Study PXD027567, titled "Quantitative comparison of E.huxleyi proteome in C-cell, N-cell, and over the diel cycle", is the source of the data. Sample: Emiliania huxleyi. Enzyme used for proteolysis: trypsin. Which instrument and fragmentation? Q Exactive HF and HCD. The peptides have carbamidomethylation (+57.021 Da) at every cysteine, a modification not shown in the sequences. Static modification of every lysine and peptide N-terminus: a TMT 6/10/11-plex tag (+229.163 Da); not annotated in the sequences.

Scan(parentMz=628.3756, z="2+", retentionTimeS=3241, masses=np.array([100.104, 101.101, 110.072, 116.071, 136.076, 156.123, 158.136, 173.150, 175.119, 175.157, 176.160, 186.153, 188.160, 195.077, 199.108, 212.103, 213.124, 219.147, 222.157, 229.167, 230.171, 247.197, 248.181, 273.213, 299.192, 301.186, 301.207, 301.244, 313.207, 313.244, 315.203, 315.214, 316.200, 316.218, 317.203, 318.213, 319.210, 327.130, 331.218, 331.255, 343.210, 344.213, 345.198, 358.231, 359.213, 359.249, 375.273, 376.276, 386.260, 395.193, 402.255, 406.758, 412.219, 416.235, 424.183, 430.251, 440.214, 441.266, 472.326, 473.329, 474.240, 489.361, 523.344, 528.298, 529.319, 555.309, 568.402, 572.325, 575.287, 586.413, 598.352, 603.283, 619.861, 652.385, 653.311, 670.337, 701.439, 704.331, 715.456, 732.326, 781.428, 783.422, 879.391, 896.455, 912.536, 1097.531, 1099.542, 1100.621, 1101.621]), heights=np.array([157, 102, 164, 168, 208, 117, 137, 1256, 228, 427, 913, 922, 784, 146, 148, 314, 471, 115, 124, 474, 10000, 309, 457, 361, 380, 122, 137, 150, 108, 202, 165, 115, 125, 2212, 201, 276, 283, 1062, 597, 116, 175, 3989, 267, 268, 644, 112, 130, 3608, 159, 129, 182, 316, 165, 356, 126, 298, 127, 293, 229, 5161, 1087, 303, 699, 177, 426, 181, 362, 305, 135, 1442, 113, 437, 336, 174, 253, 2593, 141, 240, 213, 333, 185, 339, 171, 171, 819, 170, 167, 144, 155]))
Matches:
- NPNDLPK | 0.99
Precursor mass error: +2.3 ppm; Cleavages seen: 6 of 6; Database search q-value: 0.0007; Neutral mass: 1254.737 Da
Fragment matches: 230.171 is intact tag, 316.218 is a1, 327.130 is int. PND, 344.213 is b1, 359.249 is y1-NH3, 376.276 is y1, 440.214 is int. PNDL, 441.266 is b2, 473.329 is y2, 555.309 is b3, 568.402 is y3-H2O, 586.413 is y3, 619.861 is precursor-NH3^2, 653.311 is b4-NH3, 670.337 is b4, 701.439 is y4, 783.422 is b5, 912.536 is y6